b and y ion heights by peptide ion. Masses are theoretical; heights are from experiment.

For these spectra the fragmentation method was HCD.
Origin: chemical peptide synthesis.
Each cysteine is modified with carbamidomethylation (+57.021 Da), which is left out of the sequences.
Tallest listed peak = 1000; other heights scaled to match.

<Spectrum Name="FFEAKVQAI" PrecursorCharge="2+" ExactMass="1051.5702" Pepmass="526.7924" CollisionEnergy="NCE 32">
<peak_list>
  <Peak mz="132.102" intensity="380" label="y(1)"/>
  <Peak mz="203.139" intensity="250" label="y(2)"/>
  <Peak mz="295.144" intensity="640" label="b(2)"/>
  <Peak mz="331.198" intensity="120" label="y(3)"/>
  <Peak mz="424.187" intensity="170" label="b(3)"/>
  <Peak mz="425.727" intensity="10" label="b(7)++"/>
  <Peak mz="430.266" intensity="70" label="y(4)"/>
  <Peak mz="495.224" intensity="120" label="b(4)"/>
  <Peak mz="558.361" intensity="250" label="y(5)"/>
  <Peak mz="623.319" intensity="40" label="b(5)"/>
  <Peak mz="629.398" intensity="580" label="y(6)"/>
  <Peak mz="722.387" intensity="120" label="b(6)"/>
  <Peak mz="758.441" intensity="1000" label="y(7)"/>
  <Peak mz="850.446" intensity="90" label="b(7)"/>
  <Peak mz="905.509" intensity="250" label="y(8)"/>
  <Peak mz="921.483" intensity="100" label="b(8)"/>
</peak_list>
</Spectrum>

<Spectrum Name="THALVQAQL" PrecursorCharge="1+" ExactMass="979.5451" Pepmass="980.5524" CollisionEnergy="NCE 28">
<peak_list>
  <Peak mz="239.114" intensity="300" label="b(2)"/>
  <Peak mz="310.151" intensity="690" label="b(3)"/>
  <Peak mz="331.198" intensity="60" label="y(3)"/>
  <Peak mz="423.235" intensity="800" label="b(4)"/>
  <Peak mz="459.256" intensity="70" label="y(4)"/>
  <Peak mz="522.303" intensity="1000" label="b(5)"/>
  <Peak mz="650.362" intensity="590" label="b(6)"/>
  <Peak mz="721.399" intensity="630" label="b(7)"/>
  <Peak mz="742.446" intensity="60" label="y(7)"/>
  <Peak mz="849.458" intensity="450" label="b(8)"/>
</peak_list>
</Spectrum>

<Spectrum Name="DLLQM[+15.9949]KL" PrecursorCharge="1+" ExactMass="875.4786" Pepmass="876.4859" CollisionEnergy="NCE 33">
<peak_list>
  <Peak mz="229.118" intensity="1000" label="b(2)"/>
  <Peak mz="260.197" intensity="580" label="y(2)"/>
  <Peak mz="342.202" intensity="910" label="b(3)"/>
  <Peak mz="407.232" intensity="750" label="y(3)"/>
  <Peak mz="470.261" intensity="570" label="b(4)"/>
  <Peak mz="535.291" intensity="240" label="y(4)"/>
  <Peak mz="617.296" intensity="270" label="b(5)"/>
  <Peak mz="648.375" intensity="210" label="y(5)"/>
  <Peak mz="745.391" intensity="50" label="b(6)"/>
  <Peak mz="761.459" intensity="150" label="y(6)"/>
</peak_list>
</Spectrum>

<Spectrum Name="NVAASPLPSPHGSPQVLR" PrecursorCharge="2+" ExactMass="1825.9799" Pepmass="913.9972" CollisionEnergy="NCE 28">
<peak_list>
  <Peak mz="175.119" intensity="125" label="y(1)"/>
  <Peak mz="214.119" intensity="312" label="b(2)"/>
  <Peak mz="285.156" intensity="375" label="b(3)"/>
  <Peak mz="356.193" intensity="250" label="b(4)"/>
  <Peak mz="443.225" intensity="312" label="b(5)"/>
  <Peak mz="540.278" intensity="62" label="b(6)"/>
  <Peak mz="587.820" intensity="375" label="y(11)++"/>
  <Peak mz="612.383" intensity="125" label="y(5)"/>
  <Peak mz="653.362" intensity="188" label="b(7)"/>
  <Peak mz="692.888" intensity="750" label="y(13)++"/>
  <Peak mz="736.404" intensity="375" label="y(14)++"/>
  <Peak mz="756.436" intensity="188" label="y(7)"/>
  <Peak mz="771.923" intensity="250" label="y(15)++"/>
  <Peak mz="807.442" intensity="438" label="y(16)++"/>
  <Peak mz="856.976" intensity="125" label="y(17)++"/>
  <Peak mz="990.548" intensity="312" label="y(9)"/>
  <Peak mz="1077.580" intensity="62" label="y(10)"/>
  <Peak mz="1174.633" intensity="1000" label="y(11)"/>
  <Peak mz="1215.612" intensity="62" label="b(13)"/>
  <Peak mz="1287.717" intensity="62" label="y(12)"/>
  <Peak mz="1384.770" intensity="688" label="y(13)"/>
  <Peak mz="1471.802" intensity="188" label="y(14)"/>
</peak_list>
</Spectrum>

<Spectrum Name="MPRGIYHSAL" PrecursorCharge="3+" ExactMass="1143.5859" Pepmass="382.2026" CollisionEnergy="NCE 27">
<peak_list>
  <Peak mz="132.102" intensity="130" label="y(1)"/>
  <Peak mz="203.139" intensity="40" label="y(2)"/>
  <Peak mz="290.171" intensity="30" label="y(3)"/>
  <Peak mz="427.230" intensity="40" label="y(4)"/>
  <Peak mz="428.218" intensity="120" label="b(7)++"/>
  <Peak mz="458.754" intensity="10" label="y(8)++"/>
  <Peak mz="471.734" intensity="130" label="b(8)++"/>
  <Peak mz="507.280" intensity="1000" label="y(9)++"/>
  <Peak mz="590.293" intensity="10" label="y(5)"/>
  <Peak mz="718.370" intensity="80" label="b(6)"/>
</peak_list>
</Spectrum>

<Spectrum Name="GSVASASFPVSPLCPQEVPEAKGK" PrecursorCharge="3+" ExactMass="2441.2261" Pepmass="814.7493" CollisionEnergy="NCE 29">
<peak_list>
  <Peak mz="145.061" intensity="10" label="b(2)"/>
  <Peak mz="147.113" intensity="20" label="y(1)"/>
  <Peak mz="204.134" intensity="110" label="y(2)"/>
  <Peak mz="244.129" intensity="190" label="b(3)"/>
  <Peak mz="315.166" intensity="150" label="b(4)"/>
  <Peak mz="332.229" intensity="100" label="y(3)"/>
  <Peak mz="402.198" intensity="60" label="b(5)"/>
  <Peak mz="403.266" intensity="130" label="y(4)"/>
  <Peak mz="473.235" intensity="50" label="b(6)"/>
  <Peak mz="541.796" intensity="140" label="y(10)++"/>
  <Peak mz="560.267" intensity="20" label="b(7)"/>
  <Peak mz="621.811" intensity="160" label="y(11)++"/>
  <Peak mz="629.362" intensity="970" label="y(6)"/>
  <Peak mz="678.353" intensity="20" label="y(12)++"/>
  <Peak mz="707.336" intensity="50" label="b(8)"/>
  <Peak mz="726.879" intensity="430" label="y(13)++"/>
  <Peak mz="728.430" intensity="170" label="y(7)"/>
  <Peak mz="770.395" intensity="370" label="y(14)++"/>
  <Peak mz="819.930" intensity="30" label="y(15)++"/>
  <Peak mz="857.473" intensity="110" label="y(8)"/>
  <Peak mz="868.456" intensity="1000" label="y(16)++"/>
  <Peak mz="903.457" intensity="20" label="b(10)"/>
  <Peak mz="941.990" intensity="270" label="y(17)++"/>
  <Peak mz="985.531" intensity="170" label="y(9)"/>
  <Peak mz="990.489" intensity="30" label="b(11)"/>
  <Peak mz="1021.025" intensity="90" label="y(19)++"/>
  <Peak mz="1064.541" intensity="170" label="y(20)++"/>
  <Peak mz="1082.584" intensity="700" label="y(10)"/>
  <Peak mz="1100.059" intensity="80" label="y(21)++"/>
  <Peak mz="1200.626" intensity="20" label="b(13)"/>
  <Peak mz="1242.615" intensity="160" label="y(11)"/>
  <Peak mz="1355.699" intensity="50" label="y(12)"/>
  <Peak mz="1452.752" intensity="360" label="y(13)"/>
  <Peak mz="1539.784" intensity="150" label="y(14)"/>
  <Peak mz="1638.852" intensity="20" label="y(15)"/>
  <Peak mz="1735.905" intensity="80" label="y(16)"/>
</peak_list>
</Spectrum>

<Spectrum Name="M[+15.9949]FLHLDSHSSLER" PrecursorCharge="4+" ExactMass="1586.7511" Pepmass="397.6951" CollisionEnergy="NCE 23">
<peak_list>
  <Peak mz="175.119" intensity="113" label="y(1)"/>
  <Peak mz="209.126" intensity="38" label="y(3)++"/>
  <Peak mz="273.131" intensity="38" label="b(4)++"/>
  <Peak mz="295.111" intensity="19" label="b(2)"/>
  <Peak mz="296.158" intensity="189" label="y(5)++"/>
  <Peak mz="304.162" intensity="283" label="y(2)"/>
  <Peak mz="348.509" intensity="170" label="y(9)+++"/>
  <Peak mz="364.688" intensity="76" label="y(6)++"/>
  <Peak mz="394.195" intensity="358" label="y(10)+++"/>
  <Peak mz="408.195" intensity="396" label="b(3)"/>
  <Peak mz="417.246" intensity="434" label="y(3)"/>
  <Peak mz="430.702" intensity="38" label="b(7)++"/>
  <Peak mz="431.890" intensity="1000" label="y(11)+++"/>
  <Peak mz="465.717" intensity="434" label="y(8)++"/>
  <Peak mz="480.913" intensity="509" label="y(12)+++"/>
  <Peak mz="504.278" intensity="434" label="y(4)"/>
  <Peak mz="522.259" intensity="509" label="y(9)++"/>
  <Peak mz="545.254" intensity="57" label="b(4)"/>
  <Peak mz="590.789" intensity="94" label="y(10)++"/>
  <Peak mz="591.310" intensity="396" label="y(5)"/>
</peak_list>
</Spectrum>

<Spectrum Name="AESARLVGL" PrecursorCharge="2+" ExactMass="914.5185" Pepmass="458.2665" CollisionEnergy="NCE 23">
<peak_list>
  <Peak mz="132.102" intensity="80" label="y(1)"/>
  <Peak mz="189.123" intensity="320" label="y(2)"/>
  <Peak mz="201.087" intensity="380" label="b(2)"/>
  <Peak mz="288.119" intensity="30" label="b(3)"/>
  <Peak mz="288.192" intensity="30" label="y(3)"/>
  <Peak mz="314.674" intensity="20" label="b(6)++"/>
  <Peak mz="358.227" intensity="30" label="y(7)++"/>
  <Peak mz="364.208" intensity="20" label="b(7)++"/>
  <Peak mz="392.719" intensity="20" label="b(8)++"/>
  <Peak mz="422.748" intensity="30" label="y(8)++"/>
  <Peak mz="515.257" intensity="20" label="b(5)"/>
  <Peak mz="557.377" intensity="40" label="y(5)"/>
  <Peak mz="628.341" intensity="60" label="b(6)"/>
  <Peak mz="628.414" intensity="60" label="y(6)"/>
  <Peak mz="715.446" intensity="1000" label="y(7)"/>
  <Peak mz="727.410" intensity="410" label="b(7)"/>
  <Peak mz="784.431" intensity="100" label="b(8)"/>
  <Peak mz="844.489" intensity="30" label="y(8)"/>
</peak_list>
</Spectrum>

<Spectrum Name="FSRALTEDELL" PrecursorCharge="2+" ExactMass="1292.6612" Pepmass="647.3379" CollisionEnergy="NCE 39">
<peak_list>
  <Peak mz="132.102" intensity="190" label="y(1)"/>
  <Peak mz="235.108" intensity="30" label="b(2)"/>
  <Peak mz="245.186" intensity="120" label="y(2)"/>
  <Peak mz="391.209" intensity="80" label="b(3)"/>
  <Peak mz="403.214" intensity="10" label="b(7)++"/>
  <Peak mz="460.727" intensity="20" label="b(8)++"/>
  <Peak mz="462.246" intensity="50" label="b(4)"/>
  <Peak mz="575.330" intensity="110" label="b(5)"/>
  <Peak mz="676.378" intensity="90" label="b(6)"/>
  <Peak mz="805.420" intensity="130" label="b(7)"/>
  <Peak mz="920.447" intensity="1000" label="b(8)"/>
  <Peak mz="1049.490" intensity="460" label="b(9)"/>
  <Peak mz="1162.574" intensity="20" label="b(10)"/>
</peak_list>
</Spectrum>

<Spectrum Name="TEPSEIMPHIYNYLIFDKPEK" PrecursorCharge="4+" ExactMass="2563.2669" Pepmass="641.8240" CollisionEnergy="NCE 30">
<peak_list>
  <Peak mz="147.113" intensity="90" label="y(1)"/>
  <Peak mz="231.098" intensity="1000" label="b(2)"/>
  <Peak mz="251.155" intensity="20" label="y(4)++"/>
  <Peak mz="373.208" intensity="580" label="y(3)"/>
  <Peak mz="382.203" intensity="160" label="y(6)++"/>
  <Peak mz="438.745" intensity="150" label="y(7)++"/>
  <Peak mz="501.303" intensity="450" label="y(4)"/>
  <Peak mz="592.982" intensity="40" label="y(14)+++"/>
  <Peak mz="616.330" intensity="280" label="y(5)"/>
  <Peak mz="715.372" intensity="100" label="y(11)++"/>
  <Peak mz="746.382" intensity="100" label="y(18)+++"/>
  <Peak mz="763.398" intensity="990" label="y(6)"/>
  <Peak mz="771.914" intensity="80" label="y(12)++"/>
  <Peak mz="778.733" intensity="490" label="y(19)+++"/>
  <Peak mz="788.361" intensity="70" label="b(13)++"/>
  <Peak mz="840.443" intensity="150" label="y(13)++"/>
  <Peak mz="876.483" intensity="740" label="y(7)"/>
  <Peak mz="888.970" intensity="650" label="y(14)++"/>
  <Peak mz="901.445" intensity="30" label="b(15)++"/>
  <Peak mz="954.490" intensity="210" label="y(15)++"/>
  <Peak mz="989.567" intensity="210" label="y(8)"/>
  <Peak mz="1011.032" intensity="140" label="y(16)++"/>
  <Peak mz="1032.493" intensity="80" label="b(17)++"/>
  <Peak mz="1075.553" intensity="180" label="y(17)++"/>
  <Peak mz="1119.069" intensity="280" label="y(18)++"/>
  <Peak mz="1152.630" intensity="80" label="y(9)"/>
  <Peak mz="1266.673" intensity="110" label="y(10)"/>
  <Peak mz="1429.736" intensity="170" label="y(11)"/>
</peak_list>
</Spectrum>

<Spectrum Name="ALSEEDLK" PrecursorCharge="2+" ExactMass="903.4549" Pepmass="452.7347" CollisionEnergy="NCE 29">
<peak_list>
  <Peak mz="147.113" intensity="40" label="y(1)"/>
  <Peak mz="185.128" intensity="210" label="b(2)"/>
  <Peak mz="260.197" intensity="160" label="y(2)"/>
  <Peak mz="272.160" intensity="20" label="b(3)"/>
  <Peak mz="360.674" intensity="10" label="y(6)++"/>
  <Peak mz="375.224" intensity="40" label="y(3)"/>
  <Peak mz="417.216" intensity="10" label="y(7)++"/>
  <Peak mz="504.266" intensity="70" label="y(4)"/>
  <Peak mz="633.309" intensity="80" label="y(5)"/>
  <Peak mz="720.341" intensity="1000" label="y(6)"/>
  <Peak mz="833.425" intensity="50" label="y(7)"/>
</peak_list>
</Spectrum>

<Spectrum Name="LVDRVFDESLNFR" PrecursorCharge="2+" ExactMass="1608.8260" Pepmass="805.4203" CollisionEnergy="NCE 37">
<peak_list>
  <Peak mz="175.119" intensity="380" label="y(1)"/>
  <Peak mz="213.160" intensity="180" label="b(2)"/>
  <Peak mz="322.187" intensity="110" label="y(2)"/>
  <Peak mz="328.187" intensity="60" label="b(3)"/>
  <Peak mz="423.229" intensity="10" label="b(7)++"/>
  <Peak mz="436.230" intensity="70" label="y(3)"/>
  <Peak mz="484.288" intensity="240" label="b(4)"/>
  <Peak mz="487.751" intensity="20" label="b(8)++"/>
  <Peak mz="531.267" intensity="20" label="b(9)++"/>
  <Peak mz="549.314" intensity="60" label="y(4)"/>
  <Peak mz="583.356" intensity="50" label="b(5)"/>
  <Peak mz="636.346" intensity="340" label="y(5)"/>
  <Peak mz="641.831" intensity="650" label="y(10)++"/>
  <Peak mz="699.344" intensity="80" label="y(11)++"/>
  <Peak mz="730.425" intensity="70" label="b(6)"/>
  <Peak mz="748.878" intensity="40" label="y(12)++"/>
  <Peak mz="765.389" intensity="1000" label="y(6)"/>
  <Peak mz="845.452" intensity="940" label="b(7)"/>
  <Peak mz="880.416" intensity="240" label="y(7)"/>
  <Peak mz="974.494" intensity="210" label="b(8)"/>
  <Peak mz="1027.484" intensity="500" label="y(8)"/>
  <Peak mz="1061.526" intensity="220" label="b(9)"/>
  <Peak mz="1126.553" intensity="330" label="y(9)"/>
  <Peak mz="1174.610" intensity="110" label="b(10)"/>
  <Peak mz="1288.653" intensity="190" label="b(11)"/>
  <Peak mz="1435.722" intensity="20" label="b(12)"/>
</peak_list>
</Spectrum>